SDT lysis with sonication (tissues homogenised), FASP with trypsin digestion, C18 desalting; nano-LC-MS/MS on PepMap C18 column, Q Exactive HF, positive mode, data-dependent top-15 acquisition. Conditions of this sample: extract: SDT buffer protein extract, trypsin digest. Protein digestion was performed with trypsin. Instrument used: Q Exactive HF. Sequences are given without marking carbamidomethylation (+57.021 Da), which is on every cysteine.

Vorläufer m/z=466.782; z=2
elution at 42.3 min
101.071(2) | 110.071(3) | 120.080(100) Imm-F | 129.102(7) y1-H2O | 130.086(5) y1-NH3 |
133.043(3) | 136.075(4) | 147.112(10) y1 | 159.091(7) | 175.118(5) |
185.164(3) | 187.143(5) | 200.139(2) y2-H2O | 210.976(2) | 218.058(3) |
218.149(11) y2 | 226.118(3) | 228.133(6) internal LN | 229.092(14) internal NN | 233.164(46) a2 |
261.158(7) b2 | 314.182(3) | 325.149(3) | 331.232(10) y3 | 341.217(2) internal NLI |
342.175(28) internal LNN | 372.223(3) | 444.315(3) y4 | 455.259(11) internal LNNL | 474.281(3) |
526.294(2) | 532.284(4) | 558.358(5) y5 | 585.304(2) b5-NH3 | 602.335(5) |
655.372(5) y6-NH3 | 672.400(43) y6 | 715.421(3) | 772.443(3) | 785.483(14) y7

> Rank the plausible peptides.
FLNNLIAK (0.99)

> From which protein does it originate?
Uncharacterized protein LOC116289889 (LOC116289889, A0A6P8HJ35, Actinia tenebrosa), residues 367 to 374.